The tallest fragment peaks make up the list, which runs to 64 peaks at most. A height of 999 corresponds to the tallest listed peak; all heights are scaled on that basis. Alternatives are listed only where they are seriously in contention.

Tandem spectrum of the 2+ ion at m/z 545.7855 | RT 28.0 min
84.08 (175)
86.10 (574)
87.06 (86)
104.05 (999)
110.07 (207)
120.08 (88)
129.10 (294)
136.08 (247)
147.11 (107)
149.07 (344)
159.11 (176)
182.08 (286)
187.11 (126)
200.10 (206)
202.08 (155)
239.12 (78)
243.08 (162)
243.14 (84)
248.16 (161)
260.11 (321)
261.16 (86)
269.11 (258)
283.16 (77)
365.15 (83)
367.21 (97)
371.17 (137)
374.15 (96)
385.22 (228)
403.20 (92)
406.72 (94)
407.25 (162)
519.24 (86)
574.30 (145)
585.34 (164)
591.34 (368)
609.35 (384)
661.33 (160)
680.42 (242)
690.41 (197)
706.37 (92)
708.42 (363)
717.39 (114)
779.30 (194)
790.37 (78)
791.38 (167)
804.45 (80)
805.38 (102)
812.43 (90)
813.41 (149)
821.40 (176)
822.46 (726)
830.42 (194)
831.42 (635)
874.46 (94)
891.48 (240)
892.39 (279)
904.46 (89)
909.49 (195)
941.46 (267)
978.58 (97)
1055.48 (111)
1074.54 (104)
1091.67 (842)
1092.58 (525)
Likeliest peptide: RIHTTVNSY 0.99
Mods: none | Molecular formula: C47H75N15O15 | Monoisotopic mass: 1089.5567 Da | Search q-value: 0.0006 | Protein: Zinc finger protein 724 (ZNF724, A8MTY0) | Protein positions: 190-198 | Precursor neutral mass: 1089.556 Da
Peaks accounted for: imm(L/I) = 86.10, imm(N) = 87.06, imm(H) = 110.07, imm(Y) = 136.08, y1 = 182.08, y2 = 269.11, y3-H2O = 365.15, b3 = 407.25, b5-H2O = 591.34, b5 = 609.35, a6 = 680.42, b6-H2O = 690.41, b6 = 708.42, b7-H2O = 804.45, b7 = 822.46, b8-H2O = 891.48, b8 = 909.49
Looks chimeric with: MQNMSIHTK, 2+, precursor 545.26. Ions: y1 = 147.11, y2 = 248.16, b2 = 260.11, b3 = 374.15, y3 = 385.22, y5 = 585.34, y7 = 830.42

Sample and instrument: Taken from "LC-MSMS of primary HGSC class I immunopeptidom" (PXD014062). The sample analysed here came from Homo sapiens. Experimental condition: material: ovarian tumor tissue; clinical group: high-grade serous ovarian carcinoma; extract: MHC class I immunoprecipitated peptides (W6/32). Enzyme: none (no digestion step). MS instrument: Q Exactive HF.